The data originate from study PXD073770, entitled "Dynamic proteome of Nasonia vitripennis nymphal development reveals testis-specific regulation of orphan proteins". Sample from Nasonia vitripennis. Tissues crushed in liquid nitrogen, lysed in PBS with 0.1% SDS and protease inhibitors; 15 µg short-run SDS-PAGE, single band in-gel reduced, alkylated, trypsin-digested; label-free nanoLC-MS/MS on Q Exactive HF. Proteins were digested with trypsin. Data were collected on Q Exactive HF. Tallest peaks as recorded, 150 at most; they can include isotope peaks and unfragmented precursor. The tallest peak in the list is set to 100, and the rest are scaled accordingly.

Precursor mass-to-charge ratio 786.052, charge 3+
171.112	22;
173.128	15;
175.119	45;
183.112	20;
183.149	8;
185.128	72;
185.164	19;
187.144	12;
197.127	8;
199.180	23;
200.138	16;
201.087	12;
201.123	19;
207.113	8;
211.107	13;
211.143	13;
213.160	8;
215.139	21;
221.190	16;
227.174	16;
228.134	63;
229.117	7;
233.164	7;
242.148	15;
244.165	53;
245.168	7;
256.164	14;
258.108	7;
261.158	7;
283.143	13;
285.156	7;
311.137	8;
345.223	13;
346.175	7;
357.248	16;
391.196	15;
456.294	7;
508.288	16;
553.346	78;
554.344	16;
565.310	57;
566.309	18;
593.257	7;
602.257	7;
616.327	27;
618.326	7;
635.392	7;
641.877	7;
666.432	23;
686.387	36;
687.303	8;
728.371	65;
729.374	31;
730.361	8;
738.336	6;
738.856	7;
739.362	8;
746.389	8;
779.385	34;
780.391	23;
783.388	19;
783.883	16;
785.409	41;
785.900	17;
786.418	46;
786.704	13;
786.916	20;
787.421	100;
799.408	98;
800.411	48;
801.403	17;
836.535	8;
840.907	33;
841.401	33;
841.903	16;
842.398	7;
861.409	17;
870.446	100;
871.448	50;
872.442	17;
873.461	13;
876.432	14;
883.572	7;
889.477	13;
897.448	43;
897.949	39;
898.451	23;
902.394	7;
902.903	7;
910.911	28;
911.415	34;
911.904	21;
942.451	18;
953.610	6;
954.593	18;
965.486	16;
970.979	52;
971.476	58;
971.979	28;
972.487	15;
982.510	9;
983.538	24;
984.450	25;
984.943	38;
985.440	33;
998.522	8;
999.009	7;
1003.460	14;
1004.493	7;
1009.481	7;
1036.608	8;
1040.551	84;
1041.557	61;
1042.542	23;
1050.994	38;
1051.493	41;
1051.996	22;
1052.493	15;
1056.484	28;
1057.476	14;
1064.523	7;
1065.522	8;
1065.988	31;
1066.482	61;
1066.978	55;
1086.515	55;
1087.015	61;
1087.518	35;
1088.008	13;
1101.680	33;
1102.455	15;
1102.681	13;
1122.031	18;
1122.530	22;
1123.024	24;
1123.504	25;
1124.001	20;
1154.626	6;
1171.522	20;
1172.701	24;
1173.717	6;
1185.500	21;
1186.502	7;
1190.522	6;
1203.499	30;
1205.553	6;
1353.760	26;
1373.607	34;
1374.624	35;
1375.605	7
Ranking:
#1 LAAC(cam)FLDSMATLGLAAYGYGIR with a sodium ion in place of a proton (+21.982 Da) (unlocalised) (90%)
Neutral mass: 2355.134 Da
Peak annotations: y1 = 175.119; b2 = 185.128; int(GLA) = 242.148; b3 = 256.164; y3 = 345.223; int(GYGI) = 391.196; y4 = 508.288; y5 = 565.310; y5 isotope = 566.309; y6 = 728.371; y6 isotope = 729.374; y7 = 799.408; y7 isotope = 800.411; y16²⁺ = 840.907; y16²⁺ isotope = 841.401; y16²⁺ 2nd isotope = 841.903; y16²⁺ 3rd isotope = 842.398; y8 = 870.446; y8 isotope = 871.448; y17²⁺ = 897.448; y17²⁺ isotope = 897.949; y17²⁺ 2nd isotope = 898.451; y18²⁺ = 970.979; y18²⁺ isotope = 971.476; y18²⁺ 2nd isotope = 971.979; y18²⁺ 3rd isotope = 972.487; y9 = 983.538; y10 = 1040.551; y10 isotope = 1041.557; y19²⁺ = 1050.994; y19²⁺ isotope = 1051.493; y19²⁺ 2nd isotope = 1051.996; y19²⁺ 3rd isotope = 1052.493; y20²⁺ = 1086.515; y20²⁺ isotope = 1087.015; y20²⁺ 2nd isotope = 1087.518; b10 = 1102.455; y21²⁺ = 1122.031; y21²⁺ isotope = 1122.530; y21²⁺ 2nd isotope = 1123.024; b11-H2O = 1185.500; b11-H2O isotope = 1186.502; b11 = 1203.499; b13 = 1373.607